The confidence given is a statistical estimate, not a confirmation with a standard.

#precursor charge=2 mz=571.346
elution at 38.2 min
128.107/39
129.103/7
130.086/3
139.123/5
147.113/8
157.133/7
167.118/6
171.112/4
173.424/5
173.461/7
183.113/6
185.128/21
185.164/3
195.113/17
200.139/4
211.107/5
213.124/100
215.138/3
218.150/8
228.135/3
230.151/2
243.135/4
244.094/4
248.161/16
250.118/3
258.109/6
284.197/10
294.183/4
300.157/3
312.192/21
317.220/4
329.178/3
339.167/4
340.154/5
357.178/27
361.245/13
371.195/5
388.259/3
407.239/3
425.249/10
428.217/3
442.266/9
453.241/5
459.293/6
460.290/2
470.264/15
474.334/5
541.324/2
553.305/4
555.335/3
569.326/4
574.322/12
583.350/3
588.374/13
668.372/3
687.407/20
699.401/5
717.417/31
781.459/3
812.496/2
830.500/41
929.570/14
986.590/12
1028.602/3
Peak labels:
* 147.11 = y1
* 248.16 = y2
* 361.25 = y3
* 474.33 = y4
* 588.37 = y5
* 717.42 = y6
* 830.50 = y7
* 929.57 = y8
* 986.59 = y9
* 213.12 = b2
* 312.19 = b3
* 129.10 = y1-H2O
* 130.09 = y1-NH3
* 230.15 = y2-H2O
* 699.40 = y6-H2O
* 812.50 = y7-H2O
* 407.24 = y7-NH3++
* 195.11 = b2-H2O
* 294.18 = b3-H2O
* 128.11 = a1
* 185.13 = a2
* 284.20 = a3
* 200.14 = int. NL-CO
* 215.14 = int. LT
* 228.14 = int. NL
* 243.14 = int. IE
* 244.09 = int. EN
* 339.17 = int. IEN-H2O
* 357.18 = int. IEN
* 442.27 = int. NLLT
* 470.26 = int. IENL
Suggested sequence: [Acetyl]-IGVIENLLTK (prob. 85%)
Modifications: acetylation on the N-terminus; Formula: C52H92N12O16; Intensity explained: 73%; Backbone bonds with an ion: 9 of 9; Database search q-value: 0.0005; Protein match: Phosphoglycerate kinase (pgk, Q8RFN7); Residues: 209-218; Taxon: Fusobacterium nucleatum; Order not fixed by the main ion series: none

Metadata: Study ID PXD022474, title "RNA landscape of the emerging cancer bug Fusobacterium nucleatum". Species of origin: Fusobacterium nucleatum subsp. nucleatum ATCC 23726. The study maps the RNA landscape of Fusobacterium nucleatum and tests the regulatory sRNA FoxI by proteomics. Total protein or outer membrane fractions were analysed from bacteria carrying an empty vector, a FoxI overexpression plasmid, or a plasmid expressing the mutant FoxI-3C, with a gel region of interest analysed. Sample details: strain: ATCC 23726. The digesting enzyme was trypsin. Spectra were acquired by HCD fragmentation; the instrument was Orbitrap Fusion.